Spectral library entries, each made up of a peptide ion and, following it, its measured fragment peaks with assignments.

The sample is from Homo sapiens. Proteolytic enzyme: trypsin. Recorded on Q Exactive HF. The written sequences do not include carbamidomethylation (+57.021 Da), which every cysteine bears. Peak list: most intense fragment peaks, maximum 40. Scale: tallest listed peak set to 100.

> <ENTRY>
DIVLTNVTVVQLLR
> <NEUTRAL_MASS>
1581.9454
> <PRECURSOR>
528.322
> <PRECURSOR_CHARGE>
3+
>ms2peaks
148.15: 7.8, 156.10: 6.3, 171.01: 5.9, 171.15: 6.5, 173.13: 10.6
175.12: 26.2 = y1+, 183.11: 7.5, 185.17: 12.1, 195.51: 5.7, 201.12: 100.0 = a2+
207.01: 5.2, 210.15: 25.8, 213.16: 9.7 = int. IV, 214.12: 7.1 = int. NV, 216.10: 12.6 = int. TN
218.61: 6.3, 228.14: 12.0, 229.12: 32.4 = b2+, 288.20: 9.3 = y2+, 304.26: 8.6
328.18: 21.7 = b3+, 336.23: 5.4, 337.21: 10.3, 378.02: 6.5, 401.28: 11.6 = y3+
512.32: 9.1 = y4-NH3+, 628.42: 41.0 = y5+, 633.16: 5.8, 727.48: 28.8 = y6+, 828.52: 43.5 = y7+
941.47: 12.2, 1257.73: 6.1
How sure: 0.99

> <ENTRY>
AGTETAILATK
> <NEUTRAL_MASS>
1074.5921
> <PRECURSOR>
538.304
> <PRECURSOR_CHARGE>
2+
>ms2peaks
147.11: 39.8 = y1+, 159.09: 22.7, 173.13: 11.4, 175.12: 7.8, 185.16: 100.0
199.07: 8.3, 200.14: 7.1, 203.10: 7.2, 209.67: 6.6, 212.10: 8.8 = b3-H2O+
213.16: 24.1, 226.08: 13.1, 231.10: 6.9, 244.09: 25.7, 248.16: 12.8 = y2+
294.18: 29.6, 298.10: 7.4, 301.06: 8.9, 301.13: 10.5, 319.20: 14.4 = y3+
327.20: 8.3, 408.22: 6.9, 417.03: 7.9, 430.17: 6.8, 432.28: 17.2 = y4+
436.19: 26.6, 519.25: 21.6, 520.26: 23.1, 545.37: 9.6 = y5+, 547.22: 9.4
565.22: 11.5, 616.40: 10.7 = y6+, 622.27: 6.8, 635.34: 6.3, 717.46: 19.9 = y7+
718.44: 8.0, 808.33: 9.1, 846.50: 6.7 = y8+, 865.34: 78.6, 964.42: 18.3
How sure: 0.99

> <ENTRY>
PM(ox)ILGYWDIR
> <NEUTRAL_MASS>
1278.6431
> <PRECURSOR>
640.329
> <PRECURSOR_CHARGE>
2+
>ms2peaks
143.12: 63.1, 147.11: 21.5, 153.10: 31.3, 156.08: 72.5, 157.13: 14.1
159.09: 16.2 = immonium W, 171.11: 28.7, 173.13: 12.9, 175.12: 45.4 = y1+, 181.10: 39.7 = b2-CH4SO+
185.13: 9.6, 185.16: 10.3, 187.11: 14.8, 197.13: 12.1, 201.12: 21.0
210.15: 20.3, 211.14: 11.0, 212.10: 11.9, 215.14: 15.9, 226.12: 16.3
227.17: 11.2, 243.13: 11.9, 245.10: 72.9 = b2+, 288.20: 100.0 = y2+, 294.18: 10.7 = b3-CH4SO+
337.21: 12.1, 357.25: 15.1, 358.18: 24.3 = b3+, 740.36: 11.3, 749.42: 19.3
809.39: 42.7 = y6+, 850.48: 23.8, 922.48: 35.6 = y7+, 923.47: 21.9, 947.54: 37.0
948.52: 13.4, 980.50: 9.5, 1035.54: 47.2, 1036.58: 16.9, 1118.59: 17.8
How sure: 0.99